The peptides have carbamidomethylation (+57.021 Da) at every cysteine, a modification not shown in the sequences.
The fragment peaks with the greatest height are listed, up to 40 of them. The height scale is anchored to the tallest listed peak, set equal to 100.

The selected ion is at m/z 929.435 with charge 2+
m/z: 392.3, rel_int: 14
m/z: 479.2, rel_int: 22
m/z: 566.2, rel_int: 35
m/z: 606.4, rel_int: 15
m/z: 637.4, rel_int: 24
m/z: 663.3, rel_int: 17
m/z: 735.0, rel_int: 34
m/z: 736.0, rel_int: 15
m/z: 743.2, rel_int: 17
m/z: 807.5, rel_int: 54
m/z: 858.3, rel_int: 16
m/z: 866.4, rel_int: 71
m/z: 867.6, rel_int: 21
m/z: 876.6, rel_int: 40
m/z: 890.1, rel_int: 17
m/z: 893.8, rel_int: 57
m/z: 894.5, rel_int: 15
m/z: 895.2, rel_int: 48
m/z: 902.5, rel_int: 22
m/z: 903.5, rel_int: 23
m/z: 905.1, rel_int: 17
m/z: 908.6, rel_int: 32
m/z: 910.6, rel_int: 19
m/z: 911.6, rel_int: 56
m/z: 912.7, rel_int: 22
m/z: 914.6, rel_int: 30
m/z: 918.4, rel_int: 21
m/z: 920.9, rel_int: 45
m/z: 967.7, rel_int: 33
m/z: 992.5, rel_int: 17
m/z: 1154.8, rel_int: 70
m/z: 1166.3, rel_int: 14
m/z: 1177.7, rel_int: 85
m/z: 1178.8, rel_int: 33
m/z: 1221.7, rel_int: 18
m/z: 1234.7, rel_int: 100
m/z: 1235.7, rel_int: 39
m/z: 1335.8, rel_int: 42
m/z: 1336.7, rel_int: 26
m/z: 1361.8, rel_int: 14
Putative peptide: MIFMTGPLTGTAASCSGR
Estimated confidence: confident, 99%
Could also be: -
Modified residues: only the fixed ones | Chemical formula: C77H128N22O25S3 | Share of listed intensity explained: 54% | Bonds covered: 10 of 17 | Order not fixed by the main ion series: M1-I2, P7-L8, G10-A12, C15-R18
Fragment matches: 479.2: y4; 566.2: y5; 637.4: y6; 866.4: y9; 967.7: y10; 1177.7: y12; 1234.7: y13; 1335.8: y14; 807.5: y16^2; 392.3: b3; 992.5: b9; 1221.7: b12; 606.4: b5-H2O; 663.3: b6-H2O; 1361.8: b14-H2O; 920.9: prec-H2O^2; 1178.8: y12 isotope; 1235.7: y13 isotope; 1336.7: y14 isotope

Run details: The sample was prepared from Eubacterium limosum. Experimental condition: strain: ATCC 8486; material: cells; medium: defined medium with 50 mM proline betaine; treatment: growth substrate proline betaine. The protease here was trypsin. Acquired on Orbitrap Fusion. Fragments were measured at unit resolution, so match them within 0.5 m/z.